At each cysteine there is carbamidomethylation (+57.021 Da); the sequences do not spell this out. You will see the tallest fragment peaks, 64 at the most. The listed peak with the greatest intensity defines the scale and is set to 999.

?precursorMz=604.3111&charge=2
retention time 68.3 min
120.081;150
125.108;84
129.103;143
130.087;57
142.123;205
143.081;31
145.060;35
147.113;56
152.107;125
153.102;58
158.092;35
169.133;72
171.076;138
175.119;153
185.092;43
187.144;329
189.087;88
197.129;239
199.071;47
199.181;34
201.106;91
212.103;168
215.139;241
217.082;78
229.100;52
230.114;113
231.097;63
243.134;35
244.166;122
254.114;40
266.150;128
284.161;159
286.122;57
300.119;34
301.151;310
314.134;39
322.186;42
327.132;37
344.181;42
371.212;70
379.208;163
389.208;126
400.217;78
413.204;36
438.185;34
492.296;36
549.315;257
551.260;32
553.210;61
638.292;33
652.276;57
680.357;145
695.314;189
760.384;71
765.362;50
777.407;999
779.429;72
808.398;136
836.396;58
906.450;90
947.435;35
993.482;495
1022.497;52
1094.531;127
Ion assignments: y1 = 175.119, y2 = 322.186, y3 = 379.208, y4 = 492.296, y5 = 549.315, y6 = 680.357, y7 = 777.407, y7²⁺ = 389.208, y8 = 906.450, y9 = 993.482, y10 = 1094.531, b2 = 215.139, y1-NH3 = 158.092, y7-NH3 = 760.384, b2-H2O = 197.129, b3-H2O = 284.161, b4-H2O = 413.204, a2 = 187.144, TS-H2O internal = 171.076, TS internal = 189.087, SE-H2O internal = 199.071, PM-CO internal = 201.106, SE internal = 217.082, PM internal = 229.100, PMG internal = 286.122, SEP internal = 314.134, imm. F = 120.081
Best hit: LTSEPMGIGFR
Match probability: 99%
Other candidates: n/a
PTMs: none
Elemental formula: C53H86N14O16S
Calculated monoisotopic mass: 1206.6067 Da
Precursor error: +0.8 ppm
Explained intensity: 60%
Bond coverage: 10 of 10
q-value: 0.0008
Measured neutral mass: 1206.608 Da
Order taken from the database: none

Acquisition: Sample details: organism: Clostridium kluyveri-dominated enrichment culture; material: cell pellet; medium: mineral medium. Digestion of the proteins employed trypsin. Fragment spectra were generated by HCD and measured on Q Exactive.